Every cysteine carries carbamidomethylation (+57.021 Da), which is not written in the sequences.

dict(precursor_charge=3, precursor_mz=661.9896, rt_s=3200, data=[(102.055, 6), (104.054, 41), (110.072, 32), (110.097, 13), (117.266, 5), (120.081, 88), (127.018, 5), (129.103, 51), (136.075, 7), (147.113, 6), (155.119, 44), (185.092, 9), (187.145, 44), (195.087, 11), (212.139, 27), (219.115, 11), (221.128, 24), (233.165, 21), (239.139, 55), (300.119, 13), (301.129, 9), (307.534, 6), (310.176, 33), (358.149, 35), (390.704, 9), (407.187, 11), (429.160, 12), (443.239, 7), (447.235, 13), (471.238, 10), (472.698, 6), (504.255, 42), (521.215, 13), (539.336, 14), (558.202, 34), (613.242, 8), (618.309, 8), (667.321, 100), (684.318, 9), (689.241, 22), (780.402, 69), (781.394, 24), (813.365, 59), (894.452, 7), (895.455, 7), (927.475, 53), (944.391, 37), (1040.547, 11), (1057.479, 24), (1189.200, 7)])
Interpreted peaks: 147.113 (y1), 310.176 (y2), 447.235 (y3), 504.255 (y4), 667.321 (y5), 780.402 (y6), 390.704 (y6²⁺), 927.475 (y7), 1040.547 (y8), 684.318 (b6), 813.365 (b7), 407.187 (b7²⁺), 944.391 (b8), 472.698 (b8²⁺), 1057.479 (b9), 129.103 (y1-H2O), 239.139 (b2-NH3), 185.092 (PS internal), 195.087 (GH internal), 300.119 (PSD internal), 301.129 (HY internal), 358.149 (YGH internal), 429.160 (PSDE internal), 521.215 (YGHY internal), 558.202 (PSDEE internal), 689.241 (PSDEEM internal), 102.055 (imm(E)), 104.054 (imm(M)), 110.072 (imm(H)), 120.081 (imm(F)), 136.075 (imm(Y))
Likeliest peptide: [+26.0157]-TKPSDEEMLFIYGHYK
Probability: 0.50
Observed mass: 1982.947 Da

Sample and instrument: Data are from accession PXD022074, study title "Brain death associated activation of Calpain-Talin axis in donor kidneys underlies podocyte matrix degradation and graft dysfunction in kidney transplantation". This one is from Homo sapiens. Conditions of this sample: run type: fraction series; material: kidney cortex biopsy, pooled; fraction: gel slice 24. Peptides were generated by digestion with trypsin. The data come from Q Exactive HF.